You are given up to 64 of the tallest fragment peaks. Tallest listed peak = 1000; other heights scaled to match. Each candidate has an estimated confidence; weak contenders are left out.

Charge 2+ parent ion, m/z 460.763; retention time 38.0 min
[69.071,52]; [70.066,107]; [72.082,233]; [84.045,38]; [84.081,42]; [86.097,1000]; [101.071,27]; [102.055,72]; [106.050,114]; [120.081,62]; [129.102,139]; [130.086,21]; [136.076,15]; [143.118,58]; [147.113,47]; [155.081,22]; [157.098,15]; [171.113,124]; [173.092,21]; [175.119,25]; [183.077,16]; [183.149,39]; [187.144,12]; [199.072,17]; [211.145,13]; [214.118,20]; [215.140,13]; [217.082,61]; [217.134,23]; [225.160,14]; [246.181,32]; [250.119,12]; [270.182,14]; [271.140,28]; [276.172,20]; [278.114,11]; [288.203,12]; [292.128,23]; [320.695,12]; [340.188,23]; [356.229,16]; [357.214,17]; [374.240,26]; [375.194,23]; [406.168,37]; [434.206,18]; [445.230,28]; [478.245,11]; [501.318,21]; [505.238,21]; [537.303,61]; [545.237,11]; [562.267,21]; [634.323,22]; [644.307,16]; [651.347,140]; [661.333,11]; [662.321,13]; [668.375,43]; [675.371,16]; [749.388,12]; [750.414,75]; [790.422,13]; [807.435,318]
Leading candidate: IGVNYQVK
P(correct): 99%
Matched intensity: 72%
Cleavages seen: 7 of 7
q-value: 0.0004
Precursor neutral mass: 919.511 Da
Order taken from the database: none
Identified fragments: 147.113 is y1 +K, 246.181 is y2 +V, 374.240 is y3 +Q, 537.303 is y4 +Y, 651.347 is y5 +N, 750.414 is y6 +V, 807.435 is y7 +G, 171.113 is b2 +IG, 270.182 is b3 +V, 129.102 is y1-H2O, 130.086 is y1-NH3, 356.229 is y3-H2O, 357.214 is y3-NH3, 634.323 is y5-NH3, 143.118 is a2, 157.098 is int GV, 214.118 is int VN, 250.119 is int NY-CO, 271.140 is int GVN, 278.114 is int NY, 292.128 is int YQ, 434.206 is int GVNY, 505.238 is int VNYQ, 72.082 is imm(V), 84.045 is imm(Q-NH3), 84.081 is imm(K-NH3), 86.097 is imm(L/I), 101.071 is imm(Q), 136.076 is imm(Y)

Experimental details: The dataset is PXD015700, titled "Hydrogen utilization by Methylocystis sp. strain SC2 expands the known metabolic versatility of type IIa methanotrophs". Source species: Methylocystis hydrogenophila. Sample details: strain: SC2; material: cells. Digestion protease: trypsin. Note that the instrument was Q Exactive.